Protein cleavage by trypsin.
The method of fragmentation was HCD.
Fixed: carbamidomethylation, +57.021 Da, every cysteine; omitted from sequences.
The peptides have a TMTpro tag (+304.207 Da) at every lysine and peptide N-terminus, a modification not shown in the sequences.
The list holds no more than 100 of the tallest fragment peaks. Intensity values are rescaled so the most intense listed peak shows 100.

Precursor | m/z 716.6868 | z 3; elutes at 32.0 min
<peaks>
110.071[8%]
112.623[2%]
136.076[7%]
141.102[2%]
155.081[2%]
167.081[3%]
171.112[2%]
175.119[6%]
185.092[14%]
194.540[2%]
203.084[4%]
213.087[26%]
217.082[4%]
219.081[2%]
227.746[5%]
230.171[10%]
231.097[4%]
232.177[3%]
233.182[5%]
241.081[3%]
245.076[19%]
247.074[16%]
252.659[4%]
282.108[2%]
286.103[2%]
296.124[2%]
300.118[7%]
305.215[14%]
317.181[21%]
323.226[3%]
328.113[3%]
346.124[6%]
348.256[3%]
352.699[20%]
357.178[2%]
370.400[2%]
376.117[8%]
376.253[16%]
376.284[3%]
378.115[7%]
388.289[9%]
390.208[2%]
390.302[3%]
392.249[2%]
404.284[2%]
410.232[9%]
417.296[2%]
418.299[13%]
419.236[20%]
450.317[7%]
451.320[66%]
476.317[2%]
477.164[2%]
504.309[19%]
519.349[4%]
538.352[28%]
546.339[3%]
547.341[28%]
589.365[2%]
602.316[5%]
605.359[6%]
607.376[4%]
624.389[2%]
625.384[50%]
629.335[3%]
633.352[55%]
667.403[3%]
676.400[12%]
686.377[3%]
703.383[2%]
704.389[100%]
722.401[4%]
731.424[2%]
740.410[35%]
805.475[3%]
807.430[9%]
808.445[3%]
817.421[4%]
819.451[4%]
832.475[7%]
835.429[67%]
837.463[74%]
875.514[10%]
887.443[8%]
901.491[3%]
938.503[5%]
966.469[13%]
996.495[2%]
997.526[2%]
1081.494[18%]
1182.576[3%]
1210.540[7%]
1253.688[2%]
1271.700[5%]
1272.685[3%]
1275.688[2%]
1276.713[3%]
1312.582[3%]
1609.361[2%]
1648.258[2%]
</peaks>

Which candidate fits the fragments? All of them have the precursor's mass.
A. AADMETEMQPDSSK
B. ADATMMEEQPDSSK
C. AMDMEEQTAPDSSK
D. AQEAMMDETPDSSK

AQEAMMDETPDSSK, option D.

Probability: 0.99
Fragment assignments: 704.389 = b4, 837.463 = y5, 835.429 = b5, 451.320 = y1, 633.352 = b3, 625.384 = y3, 740.410 = y4, 538.352 = y2, 213.087 = int PD, 419.236 = y5^2+, 245.076 = int DE, 504.309 = b2, 1081.494 = b7, 376.253 = b1, 247.074 = int MD, 305.215 = tag ion, 185.092 = int PD-CO, 966.469 = b6, 807.430 = a5, 410.232 = y5-H2O^2+, 376.117 = int MDE, 378.115 = int MMD, 300.118 = int PDS, 1210.540 = b8, 346.124 = int DET, 605.359 = a3, 938.503 = y6, 217.082 = int DE-CO, 203.084 = int AM, 819.451 = y5-H2O, 231.097 = int ET, 817.421 = b5-H2O, 607.376 = y3-H2O, 722.401 = y4-H2O, 348.256 = a1, 1182.576 = y8, 328.113 = int DET-H2O, 686.377 = b4-H2O, 219.081 = int MD-CO, 476.317 = a2, 282.108 = int PDS-H2O, 477.164 = int MDET